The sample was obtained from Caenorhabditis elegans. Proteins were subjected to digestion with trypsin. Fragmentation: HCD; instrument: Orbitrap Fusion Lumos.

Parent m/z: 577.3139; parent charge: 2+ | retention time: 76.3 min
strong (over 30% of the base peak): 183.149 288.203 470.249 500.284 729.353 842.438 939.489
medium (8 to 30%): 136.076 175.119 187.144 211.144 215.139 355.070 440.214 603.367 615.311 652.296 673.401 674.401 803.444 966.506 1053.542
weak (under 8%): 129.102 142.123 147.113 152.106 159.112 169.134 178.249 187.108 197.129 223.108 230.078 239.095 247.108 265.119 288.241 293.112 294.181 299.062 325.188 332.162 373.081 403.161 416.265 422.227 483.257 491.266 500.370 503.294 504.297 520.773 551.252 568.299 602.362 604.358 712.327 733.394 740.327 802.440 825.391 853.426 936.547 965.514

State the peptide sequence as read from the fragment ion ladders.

Precursor: m/z 577.3139; charge: 2+; neutral mass: 1152.613 Da.

y ions read from the C-terminal end; the starting point is water plus a proton (19.018):
y1 175.119: +156.101 = R
y2 288.203: +113.084 = L/I
y4 500.284: +212.081 = possibly D + P (order not shown)
y5 615.311: +115.027 = D
y6 729.353: +114.042 = N
y7 842.438: +113.085 = L/I
y8 939.489: +97.051 = P
Intact peptide (MH+) less the final y ion: 214.13 = possibly L/I + T (order not shown)

Partial sequence: [gap 214.13]PLND[gap 212.081]LR. Leu and Ile weigh the same, so both are written L.

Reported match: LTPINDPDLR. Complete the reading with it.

214.13 = LT (calculated 214.132)
212.081 = PD (calculated 212.080)
Total: 1152.614 Da calculated, 1152.613 Da from the precursor.

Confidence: 99%
Peak assignments: 175.119 is y1 | 288.203 is y2 | 500.284 is y4 | 615.311 is y5 | 729.353 is y6 | 842.438 is y7 | 939.489 is y8 | 470.249 is y8^2 | 520.773 is y9^2 | 215.139 is b2 | 483.257 is y4-NH3 | 712.327 is y6-NH3 | 197.129 is b2-H2O | 294.181 is b3-H2O | 733.394 is b7-H2O | 187.144 is a2 | 183.149 is int PI-CO | 211.144 is int PI | 230.078 is int ND | 325.188 is int PIN | 440.214 is int PIND | 652.296 is int PINDPD
Apparently also in the isolation window: VSYEAVSLGAR [z=2] - 187.108 is b2 | 416.265 is y4 | 503.294 is y5 | 602.362 is y6 | 673.401 is y7 | 802.440 is y8